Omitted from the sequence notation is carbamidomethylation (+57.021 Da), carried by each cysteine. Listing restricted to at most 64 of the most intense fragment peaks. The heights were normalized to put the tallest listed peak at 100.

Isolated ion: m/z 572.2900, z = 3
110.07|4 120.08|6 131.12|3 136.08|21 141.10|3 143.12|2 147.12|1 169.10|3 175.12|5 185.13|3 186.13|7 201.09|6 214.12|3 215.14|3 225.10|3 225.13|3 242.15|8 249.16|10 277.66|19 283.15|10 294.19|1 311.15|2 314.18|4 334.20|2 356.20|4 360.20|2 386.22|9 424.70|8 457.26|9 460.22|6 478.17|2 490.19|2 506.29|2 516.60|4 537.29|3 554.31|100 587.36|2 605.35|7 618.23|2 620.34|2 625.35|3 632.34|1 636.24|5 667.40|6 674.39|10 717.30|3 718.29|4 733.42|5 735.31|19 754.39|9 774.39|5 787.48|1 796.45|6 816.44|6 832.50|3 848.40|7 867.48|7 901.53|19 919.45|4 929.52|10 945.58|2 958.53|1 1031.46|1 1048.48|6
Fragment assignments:
554.31: y6
735.31: b7
277.66: y6++
386.22: y4
457.26: y5
867.48: y9
848.40: b8
201.09: AE internal
667.40: y7
796.45: y8
1048.48: b10
636.24: b6
175.12: y1
314.18: LAE internal
718.29: b7-NH3
169.10: PA internal
185.13: LA internal
717.30: b7-H2O
141.10: PA-CO internal
537.29: y6-NH3
618.23: b6-H2O
478.17: b4
334.20: y7++
1031.46: b10-NH3
Best match: NM[Oxidation]DTSAVLAEIPAGPGR (confidence 0.90)
Modifications: oxidation on M2 | Chemical formula: C71H119N21O26S | Matched intensity: 53% | Protein: Nuclear receptor-binding protein (NRBP1, Q9UHY1) | Protein positions: 359-375 | Taxon: Homo sapiens | Precursor neutral mass: 1713.848 Da

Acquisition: The sample material stems from Homo sapiens. The digest was prepared with trypsin. Fragmentation was carried out by HCD.